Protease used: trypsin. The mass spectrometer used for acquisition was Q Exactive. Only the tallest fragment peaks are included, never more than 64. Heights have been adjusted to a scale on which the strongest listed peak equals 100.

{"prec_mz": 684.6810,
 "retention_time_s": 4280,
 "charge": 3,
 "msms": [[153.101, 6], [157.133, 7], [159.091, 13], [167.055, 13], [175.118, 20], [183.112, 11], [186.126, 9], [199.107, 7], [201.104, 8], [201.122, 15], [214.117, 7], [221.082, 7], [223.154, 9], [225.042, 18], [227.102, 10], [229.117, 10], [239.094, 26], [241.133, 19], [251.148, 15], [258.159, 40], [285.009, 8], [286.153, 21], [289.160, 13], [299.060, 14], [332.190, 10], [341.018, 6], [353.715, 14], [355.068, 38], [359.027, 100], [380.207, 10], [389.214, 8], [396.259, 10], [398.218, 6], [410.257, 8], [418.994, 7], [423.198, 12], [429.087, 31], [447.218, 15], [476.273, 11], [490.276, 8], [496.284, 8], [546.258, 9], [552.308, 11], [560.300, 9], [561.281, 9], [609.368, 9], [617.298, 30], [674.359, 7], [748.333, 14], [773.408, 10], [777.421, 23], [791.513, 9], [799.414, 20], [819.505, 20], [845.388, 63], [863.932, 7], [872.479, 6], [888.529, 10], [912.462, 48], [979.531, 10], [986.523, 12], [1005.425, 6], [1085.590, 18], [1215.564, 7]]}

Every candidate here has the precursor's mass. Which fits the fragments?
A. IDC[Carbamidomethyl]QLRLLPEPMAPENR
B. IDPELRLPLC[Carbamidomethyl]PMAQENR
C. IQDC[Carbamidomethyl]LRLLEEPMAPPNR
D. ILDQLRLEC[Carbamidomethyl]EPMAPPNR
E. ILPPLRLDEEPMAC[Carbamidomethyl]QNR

IDPELRLPLC[Carbamidomethyl]PMAQENR, option B. Matches (b and y ions) = 4 for A, 13 for B, 2 for C, 2 for D and 3 for E.

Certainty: high
Fragment ions:
* 175.118 = y1+
* 289.160 = y2+
* 546.258 = y4+
* 617.298 = y5+
* 748.333 = y6+
* 845.388 = y7+
* 423.198 = y7++
* 1005.425 = y8+
* 1215.564 = y10+
* 799.414 = y13++
* 863.932 = y14++
* 912.462 = y15++
* 229.117 = b2+
* 201.122 = a2+
* 496.284 = int. PELR
* 609.368 = int. PELRL
Probably co-isolated: HLFYLAGENDNPQTYLR, charge 3, m/z 684.33; its peaks: b2+ 251.148, b3+ 398.218, y4+ 552.308, b4+ 561.281, b5+ 674.359, y6+ 777.421